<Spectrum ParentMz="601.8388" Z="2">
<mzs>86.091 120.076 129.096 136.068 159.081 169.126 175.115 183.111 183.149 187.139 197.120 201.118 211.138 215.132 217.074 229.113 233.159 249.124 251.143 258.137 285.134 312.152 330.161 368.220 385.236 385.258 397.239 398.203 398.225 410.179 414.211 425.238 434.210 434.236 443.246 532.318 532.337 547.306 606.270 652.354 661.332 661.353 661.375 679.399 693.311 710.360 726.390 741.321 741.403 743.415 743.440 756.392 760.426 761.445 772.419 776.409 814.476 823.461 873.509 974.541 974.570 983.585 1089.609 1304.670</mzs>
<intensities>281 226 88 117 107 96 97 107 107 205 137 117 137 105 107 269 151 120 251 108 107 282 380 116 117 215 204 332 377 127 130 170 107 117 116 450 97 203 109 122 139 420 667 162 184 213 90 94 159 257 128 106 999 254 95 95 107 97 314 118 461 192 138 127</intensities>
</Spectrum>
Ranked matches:
1. LDTLVEFPIR (confidence 0.99)
Mods: none | Formula: C56H91N13O16 | Theoretical neutral mass: 1201.6707 Da | Precursor mass error: -6.3 ppm | Backbone bonds with an ion: 8 of 9 | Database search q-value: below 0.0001 | Order not fixed by the main ion series: P8-I9
Interpreted peaks:
175.115,y1 +R
385.258,y3 +PI
532.318,y4 +F
661.375,y5 +E
760.426,y6 +V
873.509,y7 +L
974.570,y8 +T
1089.609,y9 +D
229.113,b2 +LD
330.161,b3 +T
443.246,b4 +L
368.220,y3-NH3
743.415,y6-NH3
312.152,b3-H2O
425.238,b4-H2O
201.118,a2

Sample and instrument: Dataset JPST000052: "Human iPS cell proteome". The sample analysed here came from Homo sapiens. Proteome profiling of a human induced pluripotent stem cell line by one-shot nano LC-MS/MS using meter-scale monolithic silica capillary columns. The study assesses the depth and speed of single-run proteome analysis rather than comparing biological conditions. Recorded for this sample: strain: 201B7 (induced pluripotent stem cell line); material: cells. Digestion of the proteins employed trypsin. The data come from TripleTOF 5600.